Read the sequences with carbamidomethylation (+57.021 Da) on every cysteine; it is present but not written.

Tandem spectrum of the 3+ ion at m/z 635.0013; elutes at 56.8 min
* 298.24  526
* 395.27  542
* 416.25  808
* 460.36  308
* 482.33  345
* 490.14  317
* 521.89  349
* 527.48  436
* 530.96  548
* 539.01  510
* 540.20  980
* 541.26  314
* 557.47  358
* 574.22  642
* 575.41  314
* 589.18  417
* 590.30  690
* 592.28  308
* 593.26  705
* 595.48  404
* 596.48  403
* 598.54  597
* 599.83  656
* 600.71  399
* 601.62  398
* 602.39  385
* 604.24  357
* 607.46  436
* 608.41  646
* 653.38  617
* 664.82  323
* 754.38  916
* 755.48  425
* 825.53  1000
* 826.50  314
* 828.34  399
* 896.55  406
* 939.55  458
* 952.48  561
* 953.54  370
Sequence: GR[Label:13C(6)15N(4)]SEADSDK[Label:13C(6)15N(2)]NATILELR[Label:13C(6)15N(4)] (99%)
PTMs: a heavy SILAC label on R2, a heavy SILAC label on K9 and a heavy SILAC label on R17
Precursor error: +1.0 ppm
Intensity explained: 28%
Backbone bonds with an ion: 6 of 16
Organism: Homo sapiens
Measured neutral mass: 1901.982 Da
Residues whose order the peaks leave open: G1-D8, I13-E15, L16-R17
Ion assignments:
  298.24 y2+
  540.20 y4+ or b10++
  653.38 y5+
  754.38 y6+
  755.48 y6+ 13C
  825.53 y7+
  826.50 y7+ 13C
  828.34 b8+
  939.55 y8+

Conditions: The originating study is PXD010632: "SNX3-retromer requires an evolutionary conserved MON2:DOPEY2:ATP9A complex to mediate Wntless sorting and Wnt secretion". Sample species: Homo sapiens. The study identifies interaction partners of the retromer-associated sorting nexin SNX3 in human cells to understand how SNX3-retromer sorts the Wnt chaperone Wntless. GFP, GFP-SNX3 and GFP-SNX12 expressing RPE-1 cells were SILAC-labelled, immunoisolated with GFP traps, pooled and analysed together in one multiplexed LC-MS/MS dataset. Sample conditions: strain: RPE-1; material: cell lysate; extract: GFP nanotrap immunoprecipitation; silac channels: GFP (light), GFP-SNX3 (medium), GFP-SNX12 (heavy). The digestion used trypsin. Tandem mass spectra were obtained on LTQ Orbitrap Velos by means of CID fragmentation. Low-resolution MS/MS; allow 0.5 m/z on fragment masses.